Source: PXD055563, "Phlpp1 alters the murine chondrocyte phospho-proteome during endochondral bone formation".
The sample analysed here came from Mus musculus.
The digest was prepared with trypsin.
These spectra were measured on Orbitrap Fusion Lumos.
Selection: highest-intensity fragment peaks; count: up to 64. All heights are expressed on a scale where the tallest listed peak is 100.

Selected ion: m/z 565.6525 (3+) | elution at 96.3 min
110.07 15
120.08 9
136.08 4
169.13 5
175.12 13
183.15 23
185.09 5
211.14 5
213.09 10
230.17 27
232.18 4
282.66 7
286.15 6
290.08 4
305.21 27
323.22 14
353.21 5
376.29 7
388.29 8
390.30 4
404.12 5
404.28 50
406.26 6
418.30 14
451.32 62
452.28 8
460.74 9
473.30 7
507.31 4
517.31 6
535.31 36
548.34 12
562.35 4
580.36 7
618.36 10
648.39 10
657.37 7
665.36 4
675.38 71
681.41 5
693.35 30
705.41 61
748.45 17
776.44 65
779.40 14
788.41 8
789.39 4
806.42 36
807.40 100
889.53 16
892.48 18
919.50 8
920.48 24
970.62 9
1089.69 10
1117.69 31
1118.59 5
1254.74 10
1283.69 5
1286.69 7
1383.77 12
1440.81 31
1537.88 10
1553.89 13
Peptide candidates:
- [+304.2071]-TELGALMGTTLQR (confidence 0.99)
PTMs: a TMTpro tag on the N-terminus
Monoisotopic mass: 1693.9357 Da
Mass error: -0.0 ppm
Matched intensity: 38%
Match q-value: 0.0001
Protein match: Ubiquitin carboxyl-terminal hydrolase 4 (Usp4, P35123)
Position in protein: 18-30
Species: Mus musculus
Marked peaks:
y1 175.12
y2-NH3 286.15
whole tag 305.21
b1 406.26
a2 507.31
y4 517.31
b2 535.31
y5 618.36
b3 648.39
y6-H2O 657.37
y6 675.38
b4 705.41
a5 748.45
b5 776.44
y7-H2O 788.41
y7-NH3 789.39
y7 806.42
b6 889.53
y8 919.50